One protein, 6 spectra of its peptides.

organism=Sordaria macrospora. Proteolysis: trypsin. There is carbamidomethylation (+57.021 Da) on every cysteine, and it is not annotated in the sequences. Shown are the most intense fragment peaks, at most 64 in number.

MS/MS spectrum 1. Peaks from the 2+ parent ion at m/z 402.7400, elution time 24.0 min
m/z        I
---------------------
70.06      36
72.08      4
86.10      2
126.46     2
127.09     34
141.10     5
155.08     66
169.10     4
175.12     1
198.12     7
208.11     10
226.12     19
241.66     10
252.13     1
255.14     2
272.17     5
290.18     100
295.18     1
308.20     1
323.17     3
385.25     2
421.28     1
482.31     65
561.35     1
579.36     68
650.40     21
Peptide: GPAPPLPR, probability 99%
Annotation: imm P 70.06; imm L/I 86.10; a2 127.09; int(PA-CO) 141.10; b2 155.08; int(PA) 169.10; y1 175.12; a3 198.12; b3-H2O 208.11; b3 226.12; y4 2+ 241.66; y2-NH3 255.14; y2 272.17; y5 2+ 290.18; a4 295.18; int(PPL) 308.20; b4 323.17; y3 385.25; y4 482.31; y5 579.36; y6 650.40

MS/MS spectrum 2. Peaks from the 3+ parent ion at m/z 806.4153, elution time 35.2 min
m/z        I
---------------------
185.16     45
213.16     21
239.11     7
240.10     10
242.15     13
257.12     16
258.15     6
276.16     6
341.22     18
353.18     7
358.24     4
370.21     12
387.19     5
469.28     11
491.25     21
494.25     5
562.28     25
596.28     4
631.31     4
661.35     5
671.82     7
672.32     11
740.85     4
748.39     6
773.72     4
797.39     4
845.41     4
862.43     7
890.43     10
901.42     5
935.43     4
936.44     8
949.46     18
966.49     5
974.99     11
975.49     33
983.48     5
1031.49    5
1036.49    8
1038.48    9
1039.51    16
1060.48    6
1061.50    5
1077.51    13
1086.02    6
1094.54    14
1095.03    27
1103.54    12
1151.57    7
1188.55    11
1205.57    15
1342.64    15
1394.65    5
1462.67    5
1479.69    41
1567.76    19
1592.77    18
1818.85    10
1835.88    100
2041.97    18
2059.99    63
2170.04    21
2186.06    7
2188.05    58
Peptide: VLQQLGWLHHQQSNSVASQEK, probability 99%
Annotation: a2 185.16; b2 213.16; int(LQ) 242.15; int(QQ) 257.12; y2-H2O 258.15; y2 276.16; b3 341.22; int(LQQ) 370.21; y3-NH3 387.19; b4 469.28; y4 491.25; int(GWLH) 494.25; y5 562.28; y6 661.35; y12 2+ 671.82; y7 748.39; y8-NH3 845.41; y8 862.43; y9 949.46; y17-NH3 2+ 966.49; y17 2+ 974.99; y10-NH3 1060.48; y10 1077.51; y19-NH3 2+ 1094.54; y11-NH3 1188.55; y11 1205.57; y12 1342.64; y13-NH3 1462.67; y13 1479.69; y14 1592.77; y16-NH3 1818.85; y16 1835.88; y18-NH3 2059.99; y19-NH3 2188.05

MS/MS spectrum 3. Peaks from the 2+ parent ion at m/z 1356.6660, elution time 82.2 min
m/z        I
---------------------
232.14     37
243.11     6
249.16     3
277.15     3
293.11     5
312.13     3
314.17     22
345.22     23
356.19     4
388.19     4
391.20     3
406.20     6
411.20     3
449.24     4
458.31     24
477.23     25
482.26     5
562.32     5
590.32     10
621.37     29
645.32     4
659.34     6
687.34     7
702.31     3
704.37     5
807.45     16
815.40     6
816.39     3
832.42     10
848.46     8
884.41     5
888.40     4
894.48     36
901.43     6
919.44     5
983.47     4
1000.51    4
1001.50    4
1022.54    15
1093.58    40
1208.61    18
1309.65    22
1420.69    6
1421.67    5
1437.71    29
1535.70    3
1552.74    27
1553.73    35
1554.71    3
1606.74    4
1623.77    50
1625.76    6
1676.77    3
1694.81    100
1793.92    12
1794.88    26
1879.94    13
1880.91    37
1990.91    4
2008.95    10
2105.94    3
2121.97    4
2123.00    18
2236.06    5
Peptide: AIEYLNQSVAADQTDAQSWYLLGR, probability 99%
Annotation: y2 232.14; int(NQ) 243.11; int(YL-CO) 249.16; int(YL) 277.15; int(EY) 293.11; b3 314.17; y3 345.22; int(LNQ) 356.19; int(IEY-H2O) 388.19; int(YLN) 391.20; int(IEY) 406.20; a4 449.24; y4 458.31; b4 477.23; a5 562.32; b5 590.32; y5 621.37; b6-NH3 687.34; b6 704.37; y6 807.45; b7-NH3 815.40; b7 832.42; y7 894.48; b8-H2O 901.43; b8 919.44; b9-H2O 1000.51; b9-NH3 1001.50; y8 1022.54; y9 1093.58; y10 1208.61; y11 1309.65; y12-NH3 1420.69; y12 1437.71; y13-NH3 1535.70; y13 1552.74; y13 isotope 1553.73; y14-NH3 1606.74; y14 1623.77; y15 1694.81; y17 1880.91; y18 2008.95; y19 2123.00

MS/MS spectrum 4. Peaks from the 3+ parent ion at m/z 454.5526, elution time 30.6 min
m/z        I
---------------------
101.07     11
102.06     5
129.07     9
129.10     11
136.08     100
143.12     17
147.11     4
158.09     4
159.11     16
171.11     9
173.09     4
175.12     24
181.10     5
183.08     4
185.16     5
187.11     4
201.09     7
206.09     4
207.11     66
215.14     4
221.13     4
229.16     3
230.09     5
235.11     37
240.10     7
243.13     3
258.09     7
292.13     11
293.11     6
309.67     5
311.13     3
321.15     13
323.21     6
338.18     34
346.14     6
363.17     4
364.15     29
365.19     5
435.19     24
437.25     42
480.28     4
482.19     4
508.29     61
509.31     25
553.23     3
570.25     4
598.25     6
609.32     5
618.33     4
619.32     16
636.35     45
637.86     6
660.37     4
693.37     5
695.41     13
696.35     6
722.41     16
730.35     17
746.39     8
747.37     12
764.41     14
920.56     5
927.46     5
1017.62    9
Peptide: AYEAYQQAVYR, probability 99%
Annotation: imm E 102.06; imm Y 136.08; int(AV-CO) 143.12; y1-NH3 158.09; int(AV) 171.11; int(EA-CO) 173.09; y1 175.12; int(EA-H2O) 183.08; int(EA) 201.09; a2 207.11; b2 235.11; int(YQ) 292.13; int(YE) 293.11; y2-NH3 321.15; y2 338.18; b3-H2O 346.14; int(AYQ) 363.17; b3 364.15; b4 435.19; y3 437.25; y4 508.29; a5 570.25; b5 598.25; y5-NH3 619.32; y5 636.35; y6-NH3 747.37; y6 764.41; y7 927.46

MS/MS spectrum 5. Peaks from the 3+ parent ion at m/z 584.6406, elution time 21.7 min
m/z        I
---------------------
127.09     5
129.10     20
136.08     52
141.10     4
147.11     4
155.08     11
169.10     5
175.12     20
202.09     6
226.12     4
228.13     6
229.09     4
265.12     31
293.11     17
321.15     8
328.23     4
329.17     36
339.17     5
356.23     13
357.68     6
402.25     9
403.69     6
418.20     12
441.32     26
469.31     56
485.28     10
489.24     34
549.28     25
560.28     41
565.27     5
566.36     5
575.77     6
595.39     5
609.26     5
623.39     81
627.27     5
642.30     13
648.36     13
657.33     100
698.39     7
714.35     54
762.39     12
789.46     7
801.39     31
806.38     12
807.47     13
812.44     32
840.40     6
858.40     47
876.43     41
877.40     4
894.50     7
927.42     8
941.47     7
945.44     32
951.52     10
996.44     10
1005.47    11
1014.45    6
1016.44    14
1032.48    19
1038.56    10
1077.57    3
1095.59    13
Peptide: KGGILPGPSSGSGPAANER, probability 99%
Annotation: int(PG-CO) 127.09; int(PG) 155.08; b2-NH3 169.10; y1 175.12; b3-NH3 226.12; int(GGI) 228.13; a4 328.23; y6 2+ 329.17; int(PGPS) 339.17; b4 356.23; y7 2+ 357.68; y3 418.20; a5 441.32; b5 469.31; y4 489.24; y5 560.28; y12 2+ 565.27; b6 566.36; a7 595.39; b7 623.39; y14 2+ 642.30; y6 657.33; y7 714.35; b9-H2O 789.46; y8 801.39; b9 807.47; y9-H2O 840.40; y9 858.40; b10 894.50; y10 945.44; b11 951.52; y11-H2O 1014.45; y11 1032.48; b12 1038.56; b13-H2O 1077.57; b13 1095.59
Another precursor seems to contribute: YENNVM[Oxidation]NIR [z=2] - b2 293.11; y3 402.25; y4 549.28; y6 762.39; y7 876.43; y8 1005.47

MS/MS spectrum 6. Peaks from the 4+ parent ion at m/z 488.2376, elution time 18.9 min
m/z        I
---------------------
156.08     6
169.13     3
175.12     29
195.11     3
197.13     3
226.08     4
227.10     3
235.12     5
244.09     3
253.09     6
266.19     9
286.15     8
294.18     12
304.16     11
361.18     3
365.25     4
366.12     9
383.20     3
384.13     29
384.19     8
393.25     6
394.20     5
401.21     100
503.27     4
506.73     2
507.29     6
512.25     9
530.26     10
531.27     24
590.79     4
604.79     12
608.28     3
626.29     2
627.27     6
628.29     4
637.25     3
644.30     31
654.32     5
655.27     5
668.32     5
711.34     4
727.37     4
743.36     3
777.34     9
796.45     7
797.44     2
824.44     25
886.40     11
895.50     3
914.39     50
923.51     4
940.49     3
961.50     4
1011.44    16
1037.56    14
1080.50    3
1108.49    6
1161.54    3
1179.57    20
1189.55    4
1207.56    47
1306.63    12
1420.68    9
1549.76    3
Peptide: MDHPPAQHPPVVNEPER, probability 99%
Annotation: int(PV-CO) 169.13; y1 175.12; int(PP) 195.11; int(PV) 197.13; int(NE-H2O) 226.08; int(EP) 227.10; int(HP) 235.12; int(NE) 244.09; int(DH) 253.09; y2-H2O 286.15; int(PPV) 294.18; y2 304.16; b3-H2O 366.12; y3-H2O 383.20; b3 384.13; y3-NH3 384.19; int(PPVV) 393.25; y3 401.21; int(PPVVN) 507.29; y4-H2O 512.25; y4 530.26; int(PPAQH) 531.27; y5-H2O 626.29; y5-NH3 627.27; y5 644.30; y6 743.36; b7 777.34; a8 886.40; b8 914.39; b9 1011.44; a10 1080.50; b10 1108.49; a11 1179.57; b11-H2O 1189.55; b11 1207.56; b12 1306.63; b13 1420.68

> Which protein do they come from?
Uncharacterized protein (SMACR_04199, A0A8S8ZGA8).

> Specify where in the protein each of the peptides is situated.
VLQQLGWLHHQQSNSVASQEK (256-276), AIEYLNQSVAADQTDAQSWYLLGR (277-300), AYEAYQQAVYR (311-321), GPAPPLPR (501-508), MDHPPAQHPPVVNEPER (846-862), KGGILPGPSSGSGPAANER (882-900).

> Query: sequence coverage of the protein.
Together they cover 100 out of 923 residues (11%).